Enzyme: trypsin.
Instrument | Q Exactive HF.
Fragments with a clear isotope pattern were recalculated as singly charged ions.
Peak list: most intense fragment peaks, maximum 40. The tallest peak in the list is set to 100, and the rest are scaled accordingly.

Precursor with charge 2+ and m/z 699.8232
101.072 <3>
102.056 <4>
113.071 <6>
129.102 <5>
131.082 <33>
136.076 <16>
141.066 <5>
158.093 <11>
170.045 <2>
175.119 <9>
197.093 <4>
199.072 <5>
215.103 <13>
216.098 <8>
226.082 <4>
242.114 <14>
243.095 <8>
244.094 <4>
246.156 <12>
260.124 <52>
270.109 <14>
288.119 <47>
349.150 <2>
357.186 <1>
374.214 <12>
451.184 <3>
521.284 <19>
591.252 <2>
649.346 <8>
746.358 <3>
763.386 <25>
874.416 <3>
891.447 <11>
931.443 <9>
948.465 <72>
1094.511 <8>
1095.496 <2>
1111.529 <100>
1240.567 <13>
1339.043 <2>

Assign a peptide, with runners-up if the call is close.
[Carbamidomethyl]-TEYGQNQFQAR
Confidence in the match: 0.85

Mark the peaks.
101.07 is Imm-Q | 102.06 is Imm-E | 131.08 is a1+ | 136.08 is Imm-Y | 158.09 is y1-NH3+ | 175.12 is y1+ | 246.16 is y2+ | 260.12 is a2+ | 270.11 is b2-H2O+ | 288.12 is b2+ | 349.15 is int(YGQ) | 357.19 is y3-NH3+ | 374.21 is y3+ | 451.18 is b3+ | 521.28 is y4+ | 649.35 is y5+ | 746.36 is y6-NH3+ | 763.39 is y6+ | 874.42 is y7-NH3+ | 891.45 is y7+ | 931.44 is y8-NH3+ | 948.47 is y8+ | 1094.51 is y9-NH3+ | 1111.53 is y9+ | 1240.57 is y10+

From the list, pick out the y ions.
y1, y2, y3, y4, y5, y6, y7, y8, y9 and y10.

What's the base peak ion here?
m/z 1111.529 represents y9+, namely the last 9 residues (YGQNQFQAR), charge 1+.